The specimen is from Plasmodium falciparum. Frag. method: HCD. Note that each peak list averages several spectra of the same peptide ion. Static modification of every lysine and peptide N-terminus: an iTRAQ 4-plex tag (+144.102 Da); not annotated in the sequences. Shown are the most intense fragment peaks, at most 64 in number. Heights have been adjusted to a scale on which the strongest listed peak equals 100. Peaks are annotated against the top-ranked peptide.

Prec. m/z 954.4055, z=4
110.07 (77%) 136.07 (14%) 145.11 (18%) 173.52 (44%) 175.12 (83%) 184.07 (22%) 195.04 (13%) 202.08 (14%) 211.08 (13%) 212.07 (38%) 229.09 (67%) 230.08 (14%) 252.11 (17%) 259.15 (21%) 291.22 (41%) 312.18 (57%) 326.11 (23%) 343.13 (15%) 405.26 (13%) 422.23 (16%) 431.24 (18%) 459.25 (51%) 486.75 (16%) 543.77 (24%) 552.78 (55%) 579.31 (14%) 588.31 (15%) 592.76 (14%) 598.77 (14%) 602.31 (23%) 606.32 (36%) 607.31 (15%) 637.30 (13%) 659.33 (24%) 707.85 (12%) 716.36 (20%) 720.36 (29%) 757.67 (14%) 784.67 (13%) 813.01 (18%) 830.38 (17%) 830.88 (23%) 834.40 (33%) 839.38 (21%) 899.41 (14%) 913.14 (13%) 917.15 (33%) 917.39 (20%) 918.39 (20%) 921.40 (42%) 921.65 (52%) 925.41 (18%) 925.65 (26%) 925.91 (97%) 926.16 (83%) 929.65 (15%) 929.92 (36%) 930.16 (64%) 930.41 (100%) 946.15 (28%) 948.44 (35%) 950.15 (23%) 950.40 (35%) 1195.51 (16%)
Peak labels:
175.12 → y1 +R
312.18 → y2 +H
459.25 → y3 +F
606.32 → y4 +F
720.36 → y5 +N
834.40 → y6 +N
948.44 → y7 +N
259.15 → b1 +N
431.24 → b5(2+)
552.78 → b7(2+) +EN
602.31 → b8(2+) +V
659.33 → b9(2+) +N
716.36 → b10(2+) +N
839.38 → b12(2+) +MD
757.67 → b17(3+)
918.39 → b21(3+)
422.23 → b5-H2O(2+)
486.75 → b6-H2O(2+)
543.77 → b7-H2O(2+)
707.85 → b10-NH3(2+)
830.38 → b12-H2O(2+)
830.88 → b12-NH3(2+)
899.41 → b13-NH3(2+)
929.92 → precursor-H3PO4(4+)
950.15 → precursor-NH3(4+)
184.07 → internal-NS-H2O
202.08 → internal-NS
229.09 → internal-NN
252.11 → internal-HN
343.13 → internal-NNN
110.07 → imm. H
145.11 → whole tag
607.31 → y4 iso1
930.16 → precursor-H3PO4(4+) iso1
930.41 → precursor-H3PO4(4+) iso2
950.40 → precursor-NH3(4+) iso1
Proposed peptide: NNSKEENVNNMDHNNNNNSNS(+79.97)NNNNFFHR
Estimated probability: 50%
Runners-up: NNSKEENVNNMDHNNNNNS(+79.97)NSNNNNFFHR, probability 40%; NNS(+79.97)KEENVNNMDHNNNNNSNSNNNNFFHR, probability 10%
Source protein: Putative E3 ubiquitin-protein ligase protein PFF1365c (PFF1365c, C6KTB7)
Protein positions: 2083-2111
Protein's organism: Plasmodium falciparum